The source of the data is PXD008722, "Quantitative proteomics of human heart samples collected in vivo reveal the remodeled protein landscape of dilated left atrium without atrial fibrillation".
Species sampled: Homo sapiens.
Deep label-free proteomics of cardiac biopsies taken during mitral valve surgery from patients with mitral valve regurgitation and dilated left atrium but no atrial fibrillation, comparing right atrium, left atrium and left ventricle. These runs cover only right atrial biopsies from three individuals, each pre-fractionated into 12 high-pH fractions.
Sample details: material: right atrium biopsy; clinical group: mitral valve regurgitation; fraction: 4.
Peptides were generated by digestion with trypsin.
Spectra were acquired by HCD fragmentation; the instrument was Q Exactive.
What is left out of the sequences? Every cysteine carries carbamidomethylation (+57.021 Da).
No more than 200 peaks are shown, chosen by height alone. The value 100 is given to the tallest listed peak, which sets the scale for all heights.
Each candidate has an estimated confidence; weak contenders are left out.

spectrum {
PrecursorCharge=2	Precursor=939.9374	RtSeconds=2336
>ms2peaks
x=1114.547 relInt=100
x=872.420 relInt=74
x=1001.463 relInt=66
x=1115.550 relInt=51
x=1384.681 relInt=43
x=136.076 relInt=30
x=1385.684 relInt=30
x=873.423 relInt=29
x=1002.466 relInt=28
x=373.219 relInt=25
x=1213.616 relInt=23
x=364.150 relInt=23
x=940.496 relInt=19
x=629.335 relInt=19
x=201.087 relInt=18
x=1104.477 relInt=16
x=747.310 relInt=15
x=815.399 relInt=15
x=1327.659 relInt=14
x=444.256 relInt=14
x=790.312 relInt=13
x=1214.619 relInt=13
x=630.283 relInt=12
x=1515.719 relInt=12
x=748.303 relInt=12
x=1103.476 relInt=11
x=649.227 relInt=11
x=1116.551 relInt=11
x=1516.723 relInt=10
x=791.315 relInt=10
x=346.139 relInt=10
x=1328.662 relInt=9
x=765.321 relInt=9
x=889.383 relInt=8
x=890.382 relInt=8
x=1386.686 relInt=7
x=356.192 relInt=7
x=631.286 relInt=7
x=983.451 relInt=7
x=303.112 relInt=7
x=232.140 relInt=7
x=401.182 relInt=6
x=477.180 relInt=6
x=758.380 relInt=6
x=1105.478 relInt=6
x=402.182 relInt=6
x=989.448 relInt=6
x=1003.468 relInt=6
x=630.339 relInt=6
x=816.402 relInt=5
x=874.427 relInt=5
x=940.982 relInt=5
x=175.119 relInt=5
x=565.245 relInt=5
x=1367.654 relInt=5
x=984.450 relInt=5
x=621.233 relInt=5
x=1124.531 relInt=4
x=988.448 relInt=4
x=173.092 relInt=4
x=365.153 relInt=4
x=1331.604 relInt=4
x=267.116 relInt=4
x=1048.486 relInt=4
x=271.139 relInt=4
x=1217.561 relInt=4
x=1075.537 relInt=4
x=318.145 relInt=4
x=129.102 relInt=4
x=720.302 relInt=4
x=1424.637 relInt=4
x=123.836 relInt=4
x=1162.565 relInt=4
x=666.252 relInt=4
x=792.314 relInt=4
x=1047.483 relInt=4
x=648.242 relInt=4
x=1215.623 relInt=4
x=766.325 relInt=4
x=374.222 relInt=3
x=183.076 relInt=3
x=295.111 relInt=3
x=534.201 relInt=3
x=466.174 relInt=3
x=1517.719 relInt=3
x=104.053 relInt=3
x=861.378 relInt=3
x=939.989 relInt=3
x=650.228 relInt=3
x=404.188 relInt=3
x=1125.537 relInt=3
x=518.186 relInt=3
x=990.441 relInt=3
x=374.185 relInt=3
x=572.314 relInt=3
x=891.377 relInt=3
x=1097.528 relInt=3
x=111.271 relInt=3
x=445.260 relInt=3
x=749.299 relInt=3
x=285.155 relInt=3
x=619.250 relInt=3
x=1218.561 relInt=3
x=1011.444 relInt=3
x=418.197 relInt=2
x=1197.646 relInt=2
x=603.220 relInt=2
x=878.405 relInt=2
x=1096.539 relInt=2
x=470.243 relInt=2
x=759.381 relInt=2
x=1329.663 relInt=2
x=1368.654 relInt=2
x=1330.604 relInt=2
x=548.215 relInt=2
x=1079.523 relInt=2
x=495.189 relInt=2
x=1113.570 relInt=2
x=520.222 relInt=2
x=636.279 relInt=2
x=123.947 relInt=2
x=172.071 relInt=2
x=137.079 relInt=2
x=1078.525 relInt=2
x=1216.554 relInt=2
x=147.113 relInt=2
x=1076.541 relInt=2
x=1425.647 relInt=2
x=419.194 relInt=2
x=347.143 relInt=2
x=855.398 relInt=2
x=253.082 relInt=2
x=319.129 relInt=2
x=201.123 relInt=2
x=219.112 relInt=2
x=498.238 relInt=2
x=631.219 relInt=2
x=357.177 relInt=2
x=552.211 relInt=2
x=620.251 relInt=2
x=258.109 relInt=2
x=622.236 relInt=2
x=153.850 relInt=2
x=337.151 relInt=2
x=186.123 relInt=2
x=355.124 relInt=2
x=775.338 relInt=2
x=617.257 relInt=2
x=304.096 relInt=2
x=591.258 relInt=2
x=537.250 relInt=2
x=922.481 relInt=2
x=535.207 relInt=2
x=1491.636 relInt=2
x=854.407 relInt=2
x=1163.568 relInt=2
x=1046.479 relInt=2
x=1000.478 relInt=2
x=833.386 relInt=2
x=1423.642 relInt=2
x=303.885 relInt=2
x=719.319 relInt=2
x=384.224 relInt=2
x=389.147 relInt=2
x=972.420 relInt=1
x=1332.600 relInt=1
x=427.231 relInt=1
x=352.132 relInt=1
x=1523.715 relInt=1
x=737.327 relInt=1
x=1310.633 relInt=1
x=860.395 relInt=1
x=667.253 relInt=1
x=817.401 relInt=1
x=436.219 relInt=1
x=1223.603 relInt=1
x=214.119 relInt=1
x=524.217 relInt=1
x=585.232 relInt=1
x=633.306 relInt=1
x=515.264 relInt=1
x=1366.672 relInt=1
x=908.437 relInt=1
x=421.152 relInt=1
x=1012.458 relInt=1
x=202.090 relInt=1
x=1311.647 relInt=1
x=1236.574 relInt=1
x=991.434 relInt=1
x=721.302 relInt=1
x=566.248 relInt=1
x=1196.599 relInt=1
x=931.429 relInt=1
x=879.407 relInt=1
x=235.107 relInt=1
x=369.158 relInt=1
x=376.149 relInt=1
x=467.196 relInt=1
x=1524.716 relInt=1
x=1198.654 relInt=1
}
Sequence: EAYMGNVLQ[+0.9840]GGEGQAPTR - firm
Mods: deamidation on Q9; Bond coverage: 15 of 17; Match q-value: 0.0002; From protein: Acetyl-CoA acetyltransferase, mitochondrial (ACAT1, P24752); Protein's organism: Homo sapiens; Neutral mass: 1877.860 Da
Fragment matches: y1 = 175.12; y3 = 373.22; y4 = 444.26; y5 = 572.31; y6 = 629.34; y7 = 758.38; y8 = 815.40; y9 = 872.42; y10 = 1001.46; y11 = 1114.55; y12 = 1213.62; y13 = 1327.66; y14 = 1384.68; y15 = 1515.72; b2 = 201.09; b3 = 364.15; b4 = 495.19; b5 = 552.21; b6 = 666.25; b7 = 765.32; b8 = 878.41; y3-NH3 = 356.19; y4-NH3 = 427.23; y9-H2O = 854.41; y9-NH3 = 855.40; y10-H2O = 983.45; y11-H2O = 1096.54; y11-NH3 = 1097.53; y12-NH3 = 1196.60; y13-NH3 = 1310.63; y14-H2O = 1366.67; y14-NH3 = 1367.65; b2-H2O = 183.08; b3-H2O = 346.14; b4-H2O = 477.18; b5-H2O = 534.20; b6-H2O = 648.24; b6-NH3 = 649.23; b7-H2O = 747.31; b7-NH3 = 748.30; b8-H2O = 860.40; b8-NH3 = 861.38; b11-H2O = 1103.48; a2 = 173.09; a4 = 467.20; a5 = 524.22; a7 = 737.33; parent-NH3++ = 931.43; internal GN = 172.07; internal NV-CO = 186.12; internal NV = 214.12; internal AY = 235.11; internal YM-CO = 267.12; internal GNV = 271.14; internal YM = 295.11; internal MGN = 303.11; internal YMG = 352.13; internal LQ[+0.9840]GG = 357.18; internal GNVL = 384.22; internal MGNV = 402.18; internal YMGN = 466.17; imm(M) = 104.05; imm(Y) = 136.08; imm(Y) iso1 = 137.08; b2 iso1 = 202.09; b3-H2O iso1 = 347.14; b3 iso1 = 365.15; y3 iso1 = 374.22; y4 iso1 = 445.26; b5-H2O iso1 = 535.21; y6 iso1 = 630.34; b6-NH3 iso1 = 650.23; b6 iso1 = 667.25; y7 iso1 = 759.38; b7 iso1 = 766.33; y8 iso1 = 816.40; y8 iso2 = 817.40; y9 iso1 = 873.42; y9 iso2 = 874.43; b8 iso1 = 879.41; y10-H2O iso1 = 984.45; y10 iso1 = 1002.47; y10 iso2 = 1003.47; y11 iso1 = 1115.55; y11 iso2 = 1116.55; y12 iso1 = 1214.62; y12 iso2 = 1215.62; y13-NH3 iso1 = 1311.65; y13 iso1 = 1328.66; y13 iso2 = 1329.66; y14-NH3 iso1 = 1368.65; y14 iso1 = 1385.68; y14 iso2 = 1386.69; y15 iso1 = 1516.72; y15 iso2 = 1517.72